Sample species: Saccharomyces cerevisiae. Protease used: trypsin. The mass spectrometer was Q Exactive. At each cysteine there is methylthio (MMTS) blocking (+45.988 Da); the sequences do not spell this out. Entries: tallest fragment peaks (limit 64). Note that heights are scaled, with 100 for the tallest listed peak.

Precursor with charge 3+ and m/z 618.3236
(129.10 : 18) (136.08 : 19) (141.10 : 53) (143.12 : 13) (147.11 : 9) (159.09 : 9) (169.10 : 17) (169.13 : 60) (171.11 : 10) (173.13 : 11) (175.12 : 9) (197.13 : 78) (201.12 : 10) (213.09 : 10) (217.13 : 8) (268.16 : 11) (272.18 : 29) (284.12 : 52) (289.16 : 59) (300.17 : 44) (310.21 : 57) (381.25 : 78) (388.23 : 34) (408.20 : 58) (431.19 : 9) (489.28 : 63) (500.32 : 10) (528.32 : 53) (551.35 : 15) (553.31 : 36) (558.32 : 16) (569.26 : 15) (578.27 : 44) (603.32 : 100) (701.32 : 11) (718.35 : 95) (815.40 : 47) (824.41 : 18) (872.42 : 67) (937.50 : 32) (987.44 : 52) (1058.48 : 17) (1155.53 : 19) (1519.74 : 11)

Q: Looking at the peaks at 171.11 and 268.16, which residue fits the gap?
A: Observed 97.05, residue mass 97.05, matched to proline (P).

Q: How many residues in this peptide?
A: It has 19 residues.

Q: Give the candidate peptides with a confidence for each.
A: VAPVLAFPADGPN(deam)NTVGGR (confidence 90%); else VAPVLAFPADGPNN(deam)TVGGR (confidence 5%)
Same sequence; the site is what is uncertain.

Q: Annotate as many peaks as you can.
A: {"141.10": "AP-CO internal", "143.12": "a2", "169.10": "AP internal", "169.13": "PV-CO internal", "171.11": "b2", "173.13": "TV-CO internal", "175.12": "y1", "197.13": "PV internal", "201.12": "TV internal", "213.09": "PN(deam) internal", "268.16": "b3", "284.12": "PAD internal", "289.16": "y3", "310.21": "PVL internal", "381.25": "APVL internal", "388.23": "y4", "408.20": "y8++", "431.19": "FPAD internal", "489.28": "y5", "528.32": "PVLAF internal", "551.35": "b6", "569.26": "y12-H2O++", "578.27": "y12++", "603.32": "y6", "701.32": "y7-NH3", "718.35": "y7", "815.40": "y8", "872.42": "y9", "987.44": "y10", "1058.48": "y11", "1155.53": "y12"}

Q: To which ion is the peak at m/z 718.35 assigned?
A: mz=718.35; ion=y7; description=the last 7 residues (NNTVGGR), charge 1+

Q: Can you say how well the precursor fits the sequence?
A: Calculation gives m/z 618.3232, hence an error of +0.6 ppm.

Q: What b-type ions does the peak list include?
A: b2, b3 and b6.

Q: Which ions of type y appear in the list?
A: y1, y3, y4, y5, y6, y7, y8, y9, y10, y11 and y12.